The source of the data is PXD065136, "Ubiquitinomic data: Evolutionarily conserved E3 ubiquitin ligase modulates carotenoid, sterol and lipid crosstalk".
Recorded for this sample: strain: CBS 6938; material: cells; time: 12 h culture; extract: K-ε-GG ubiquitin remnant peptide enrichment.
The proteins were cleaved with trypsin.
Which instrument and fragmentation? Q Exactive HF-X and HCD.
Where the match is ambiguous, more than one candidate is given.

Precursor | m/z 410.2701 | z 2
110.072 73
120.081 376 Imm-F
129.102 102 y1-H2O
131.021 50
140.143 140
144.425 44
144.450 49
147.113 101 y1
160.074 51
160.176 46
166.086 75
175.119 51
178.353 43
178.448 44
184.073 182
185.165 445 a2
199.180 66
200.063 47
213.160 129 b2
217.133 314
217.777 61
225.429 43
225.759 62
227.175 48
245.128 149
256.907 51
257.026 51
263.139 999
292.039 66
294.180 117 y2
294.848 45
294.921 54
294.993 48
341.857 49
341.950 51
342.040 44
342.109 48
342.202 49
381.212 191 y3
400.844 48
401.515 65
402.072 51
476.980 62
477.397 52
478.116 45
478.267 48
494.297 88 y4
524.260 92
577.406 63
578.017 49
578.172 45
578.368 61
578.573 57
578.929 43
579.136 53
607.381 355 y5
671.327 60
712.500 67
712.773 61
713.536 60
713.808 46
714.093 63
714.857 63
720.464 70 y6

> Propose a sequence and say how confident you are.
VILISFK 99%

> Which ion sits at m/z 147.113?
Ion: y1. m/z: 147.113. Corresponds to the last residue (K), charge 1+.

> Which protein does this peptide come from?
Snf2 family dna-dependent atpase (A0A0F7SSE8), residues 783 to 789.